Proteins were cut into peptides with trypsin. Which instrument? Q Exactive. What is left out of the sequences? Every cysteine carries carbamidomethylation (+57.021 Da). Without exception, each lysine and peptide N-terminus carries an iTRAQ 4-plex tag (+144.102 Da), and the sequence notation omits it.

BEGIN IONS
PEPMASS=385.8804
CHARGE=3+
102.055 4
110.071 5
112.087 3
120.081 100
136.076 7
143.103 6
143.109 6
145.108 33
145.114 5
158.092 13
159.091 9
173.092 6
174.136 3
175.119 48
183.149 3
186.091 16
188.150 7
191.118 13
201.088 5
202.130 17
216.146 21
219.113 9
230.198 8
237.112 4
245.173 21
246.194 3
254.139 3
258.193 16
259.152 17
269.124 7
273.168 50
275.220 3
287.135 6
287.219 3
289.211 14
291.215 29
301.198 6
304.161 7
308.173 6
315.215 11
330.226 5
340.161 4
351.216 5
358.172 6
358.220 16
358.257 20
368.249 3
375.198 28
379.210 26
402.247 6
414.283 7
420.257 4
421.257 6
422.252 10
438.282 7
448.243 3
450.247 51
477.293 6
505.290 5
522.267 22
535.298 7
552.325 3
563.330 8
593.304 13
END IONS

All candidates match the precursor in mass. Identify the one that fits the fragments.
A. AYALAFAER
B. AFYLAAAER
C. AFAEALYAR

AYALAFAER, candidate A.

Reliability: very strong
Peak labels: 102.055: E immonium | 112.087: R-NH3 immonium | 120.081: F immonium | 136.076: Y immonium | 145.108: cleaved tag | 158.092: y1-NH3 | 173.092: int AE-CO | 175.119: y1 | 188.150: a1 | 191.118: int AF-CO | 201.088: int AE | 216.146: b1 | 219.113: int AF | 287.135: y2-NH3 | 304.161: y2 | 351.216: a2 | 358.172: y3-NH3 | 375.198: y3 | 379.210: b2 | 422.252: a3 | 450.247: b3 | 522.267: y4 | 563.330: b4 | 593.304: y5